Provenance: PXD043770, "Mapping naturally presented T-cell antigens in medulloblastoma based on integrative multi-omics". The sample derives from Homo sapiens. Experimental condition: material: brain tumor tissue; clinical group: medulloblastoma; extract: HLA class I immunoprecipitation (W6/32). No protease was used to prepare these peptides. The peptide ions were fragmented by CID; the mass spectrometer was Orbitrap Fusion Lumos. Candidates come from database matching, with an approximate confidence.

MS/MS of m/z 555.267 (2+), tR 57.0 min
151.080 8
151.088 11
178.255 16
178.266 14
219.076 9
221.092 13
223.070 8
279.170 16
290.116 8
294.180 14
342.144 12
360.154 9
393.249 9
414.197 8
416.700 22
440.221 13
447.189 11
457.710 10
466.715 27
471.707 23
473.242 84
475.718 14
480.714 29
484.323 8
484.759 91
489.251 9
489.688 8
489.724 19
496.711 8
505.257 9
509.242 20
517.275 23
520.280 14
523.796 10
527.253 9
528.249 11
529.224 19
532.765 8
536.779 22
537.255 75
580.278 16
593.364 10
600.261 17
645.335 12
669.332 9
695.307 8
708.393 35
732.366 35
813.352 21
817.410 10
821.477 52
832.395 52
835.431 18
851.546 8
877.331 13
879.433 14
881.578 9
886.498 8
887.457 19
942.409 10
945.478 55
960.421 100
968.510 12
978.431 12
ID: ETFSQHTFL
Conf.: almost certain
Other candidates: nothing close
Elemental formula: C51H72N12O16; Bond coverage: 6 of 8; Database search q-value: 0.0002; Neutral mass: 1108.519 Da; Residues the ladder does not order: E1-T2, H6-T7
Explained peaks: 279.170 (y2), 360.154 (b3-H2O), 440.221 (y7^2+), 447.189 (b4-H2O), 480.714 (b8-H2O^2+), 489.724 (b8^2+), 517.275 (y4), 645.335 (y5), 732.366 (y6), 813.352 (b7-H2O), 879.433 (y7), 960.421 (b8-H2O), 978.431 (b8)
Probable co-eluting peptide: AAM(ox)LDTVVFK, charge 2, m/z 555.80; its peaks: 290.116 (b3), 294.180 (y2), 393.249 (y3), 593.364 (y5), 708.393 (y6), 817.410 (b8), 821.477 (y7), 968.510 (y8)